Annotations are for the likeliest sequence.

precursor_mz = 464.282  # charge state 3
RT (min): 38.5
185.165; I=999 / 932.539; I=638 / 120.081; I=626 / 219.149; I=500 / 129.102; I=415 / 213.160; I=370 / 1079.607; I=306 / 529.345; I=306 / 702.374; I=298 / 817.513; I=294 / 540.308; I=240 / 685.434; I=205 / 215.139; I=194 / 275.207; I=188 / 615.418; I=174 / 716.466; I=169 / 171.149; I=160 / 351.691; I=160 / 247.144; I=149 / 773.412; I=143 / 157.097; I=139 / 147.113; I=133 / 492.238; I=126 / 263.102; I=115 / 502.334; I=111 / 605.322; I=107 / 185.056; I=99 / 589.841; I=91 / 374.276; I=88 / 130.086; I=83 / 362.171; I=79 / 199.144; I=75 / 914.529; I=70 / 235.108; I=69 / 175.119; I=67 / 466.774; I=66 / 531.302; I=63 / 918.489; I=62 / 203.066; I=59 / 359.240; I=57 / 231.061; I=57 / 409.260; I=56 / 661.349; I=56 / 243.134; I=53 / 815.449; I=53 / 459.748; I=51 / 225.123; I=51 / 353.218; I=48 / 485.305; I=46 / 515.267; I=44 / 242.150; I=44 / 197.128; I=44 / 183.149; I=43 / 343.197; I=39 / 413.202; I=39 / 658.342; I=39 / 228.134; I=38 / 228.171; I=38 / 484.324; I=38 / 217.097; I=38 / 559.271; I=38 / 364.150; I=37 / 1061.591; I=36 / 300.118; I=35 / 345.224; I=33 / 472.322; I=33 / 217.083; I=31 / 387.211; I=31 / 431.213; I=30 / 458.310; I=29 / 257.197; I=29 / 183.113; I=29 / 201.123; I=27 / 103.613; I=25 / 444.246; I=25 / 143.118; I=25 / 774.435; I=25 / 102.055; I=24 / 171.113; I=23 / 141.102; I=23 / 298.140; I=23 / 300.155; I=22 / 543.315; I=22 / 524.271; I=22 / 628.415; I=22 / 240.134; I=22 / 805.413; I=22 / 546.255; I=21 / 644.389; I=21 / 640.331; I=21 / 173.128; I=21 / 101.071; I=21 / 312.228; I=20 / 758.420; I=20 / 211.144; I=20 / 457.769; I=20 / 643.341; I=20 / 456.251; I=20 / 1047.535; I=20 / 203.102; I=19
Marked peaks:
  185.165 a(2)
  932.539 y(8)
  120.081 imm. F
  219.149 int VF-CO
  129.102 y(1)-H2O
  213.160 b(2)
  1079.607 y(9)
  817.513 y(7)
  540.308 y(9)^2
  215.139 int TL
  275.207 y(2)
  615.418 y(5)
  716.466 y(6)
  171.149 int VV-CO
  247.144 int VF
  147.113 y(1)
  263.102 int FD
  502.334 y(4)
  589.841 y(10)^2
  374.276 y(3)
  130.086 y(1)-NH3
  362.171 int VFD
  199.144 int VV
  914.529 y(8)-H2O
  235.108 int FD-CO
  466.774 y(8)^2
  531.302 y(9)-H2O^2
  409.260 y(7)^2
  485.305 y(4)-NH3
  242.150 int LQ
  197.128 int TL-H2O
  343.197 int TLQ
  228.134 int QV
  228.171 int VK
  484.324 y(4)-H2O
  364.150 int FDT
  1061.591 y(9)-H2O
  217.083 int DT
  431.213 int DTTL
  257.197 y(2)-H2O
  444.246 int TTLQ
  101.071 imm. Q
  312.228 b(3)
  457.769 y(8)-H2O^2
  203.102 int TT
Potential peptides: {"LVVFDTTLQVKK": "almost certain"}
Mods: none; Intensity explained: 69%; From protein: 5'-AMP-activated protein kinase subunit gamma-2 (PRKAG2, Q9UGJ0); Position in protein: 280-291; Neutral mass: 1389.824 Da; Order taken from the database: L1-V2

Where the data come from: Derived from Homo sapiens. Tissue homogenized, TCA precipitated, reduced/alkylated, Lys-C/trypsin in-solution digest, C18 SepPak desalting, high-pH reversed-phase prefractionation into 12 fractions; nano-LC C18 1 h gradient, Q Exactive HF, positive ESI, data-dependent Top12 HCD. Sample conditions: material: right atrium biopsy; clinical group: mitral valve regurgitation; fraction: 6. Digested with trypsin. Fragmentation: HCD.